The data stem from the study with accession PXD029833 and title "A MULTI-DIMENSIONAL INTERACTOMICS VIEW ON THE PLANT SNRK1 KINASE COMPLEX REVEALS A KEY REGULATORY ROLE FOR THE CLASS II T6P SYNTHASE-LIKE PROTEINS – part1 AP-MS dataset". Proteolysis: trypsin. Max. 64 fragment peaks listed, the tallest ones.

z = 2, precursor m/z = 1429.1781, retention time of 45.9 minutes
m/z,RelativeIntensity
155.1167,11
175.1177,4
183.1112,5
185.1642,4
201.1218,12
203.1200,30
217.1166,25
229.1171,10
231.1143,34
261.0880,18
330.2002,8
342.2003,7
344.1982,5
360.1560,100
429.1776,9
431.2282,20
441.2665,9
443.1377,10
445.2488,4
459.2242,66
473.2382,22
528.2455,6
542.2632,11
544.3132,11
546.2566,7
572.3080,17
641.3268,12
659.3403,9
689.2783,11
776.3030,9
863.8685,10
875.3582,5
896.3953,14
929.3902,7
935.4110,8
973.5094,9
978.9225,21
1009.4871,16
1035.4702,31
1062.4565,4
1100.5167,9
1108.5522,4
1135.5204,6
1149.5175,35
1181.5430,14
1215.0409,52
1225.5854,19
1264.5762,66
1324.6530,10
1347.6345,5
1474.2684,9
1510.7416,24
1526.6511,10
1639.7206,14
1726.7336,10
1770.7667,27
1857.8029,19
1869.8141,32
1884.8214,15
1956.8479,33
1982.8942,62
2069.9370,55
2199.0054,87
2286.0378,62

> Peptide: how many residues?
The peptide is 24 residues long.

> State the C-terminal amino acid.
Threonine (T).

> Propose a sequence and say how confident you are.
VMEVISPDDDFVWVHDYHLMVLPT (prob. 99%)

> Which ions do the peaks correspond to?
360.1560 is b3, 2199.0054 is y18, 1264.5762 is b21^2+, 459.2242 is b4, 2286.0378 is y19, 1215.0409 is b20^2+, 1149.5175 is b19^2+, 231.1143 is b2, 203.1200 is a2, 217.1166 is y2, 1510.7416 is y12, 473.2382 is internal MEVI, 431.2282 is a4, 1225.5854 is y10, 261.0880 is internal ME, 572.3080 is b5, 1884.8214 is b16, 201.1218 is internal IS, 641.3268 is b6-18, 544.3132 is a5, 229.1171 is internal EV, 1324.6530 is y11, 443.1377 is internal PDDD, 973.5094 is y8, 659.3403 is b6, 330.2002 is y3, 342.2003 is internal EVI, 344.1982 is internal LMV, 183.1112 is internal IS-18